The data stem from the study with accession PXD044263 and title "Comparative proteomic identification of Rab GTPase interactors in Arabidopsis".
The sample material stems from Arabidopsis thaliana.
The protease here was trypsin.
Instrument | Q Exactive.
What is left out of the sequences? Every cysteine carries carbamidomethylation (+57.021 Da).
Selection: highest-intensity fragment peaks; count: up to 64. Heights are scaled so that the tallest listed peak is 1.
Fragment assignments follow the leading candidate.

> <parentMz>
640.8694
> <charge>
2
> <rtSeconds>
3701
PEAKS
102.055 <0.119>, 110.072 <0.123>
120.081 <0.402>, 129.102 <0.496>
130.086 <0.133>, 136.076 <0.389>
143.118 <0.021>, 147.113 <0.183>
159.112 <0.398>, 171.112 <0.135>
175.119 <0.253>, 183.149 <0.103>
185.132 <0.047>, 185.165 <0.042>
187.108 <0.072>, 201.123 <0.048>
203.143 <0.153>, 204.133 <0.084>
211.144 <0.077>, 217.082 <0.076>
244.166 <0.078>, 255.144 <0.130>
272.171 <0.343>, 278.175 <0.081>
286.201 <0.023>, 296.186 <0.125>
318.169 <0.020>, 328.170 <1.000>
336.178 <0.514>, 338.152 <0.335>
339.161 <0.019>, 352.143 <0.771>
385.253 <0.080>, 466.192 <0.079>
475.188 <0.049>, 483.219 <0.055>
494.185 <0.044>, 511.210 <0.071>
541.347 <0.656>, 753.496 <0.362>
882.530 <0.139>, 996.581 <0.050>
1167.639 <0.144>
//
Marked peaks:
mz,ion
175.12,y1 +R
272.17,y2 +P
385.25,y3 +I
541.35,y5 +GV
753.50,y7 +LV
882.53,y8 +E
996.58,y9 +N
1167.64,y11 +GN
171.11,b2 +IG
255.14,y2-NH3
511.21,b5-NH3
143.12,a2
102.06,immonium E
First choice: IGNNELVGVIPR - 99%
PTMs: none; Elemental formula: C56H97N17O17; Monoisotopic mass: 1279.7248 Da; Explained intensity: 29%; Backbone bonds with an ion: 9 of 11; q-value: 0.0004; Neutral mass: 1279.724 Da; Residues the ladder does not order: L6-V7, G8-V9